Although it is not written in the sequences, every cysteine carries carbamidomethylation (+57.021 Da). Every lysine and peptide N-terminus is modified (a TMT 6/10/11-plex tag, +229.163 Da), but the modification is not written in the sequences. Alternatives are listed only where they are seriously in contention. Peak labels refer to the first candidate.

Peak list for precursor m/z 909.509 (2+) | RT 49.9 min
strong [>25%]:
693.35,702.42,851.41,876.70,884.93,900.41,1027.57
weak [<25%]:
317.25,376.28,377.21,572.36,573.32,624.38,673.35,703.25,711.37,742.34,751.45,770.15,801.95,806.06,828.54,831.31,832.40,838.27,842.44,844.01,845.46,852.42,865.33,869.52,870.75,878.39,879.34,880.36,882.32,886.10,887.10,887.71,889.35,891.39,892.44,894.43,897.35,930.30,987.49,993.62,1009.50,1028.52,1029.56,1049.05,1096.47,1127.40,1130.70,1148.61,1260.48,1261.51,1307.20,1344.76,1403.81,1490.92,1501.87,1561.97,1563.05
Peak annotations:
mz,ion
702.42,y_12-H3PO4++
693.35,b_5-H3PO4
1027.57,y_8
900.41,precursor-H2O++
751.45,y_12++
572.36,y_3
889.35,b_7-H3PO4
1403.81,y_12-H3PO4
831.31,y_6
376.28,y_1
1501.87,y_12
317.25,b_1
1148.61,b_10-H3PO4
1028.52,y_8 13C
1009.50,y_8-H2O
673.35,y_4
624.38,b_4
1344.76,b_12-H3PO4
1096.47,y_9-H3PO4
832.40,y_6 13C
987.49,b_7
573.32,y_3 13C
377.21,y_1 13C
Best hit: SPPLS[Phospho]PVGTTPVK
Probability correct: 99%
Modified residues: phosphorylation on S5
Calculated monoisotopic mass: 1817.0105 Da
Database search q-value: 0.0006
Measured neutral mass: 1817.003 Da

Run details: Material from Homo sapiens was analysed. Experimental condition: strain: HEK293T; material: cells; extract: phosphopeptide enrichment (Fe-NTA); fraction: 6. Peptides were generated by digestion with trypsin. MS2 spectra: CID, acquired on Orbitrap Fusion Lumos. Expect fragment mass errors of up to 0.5 m/z.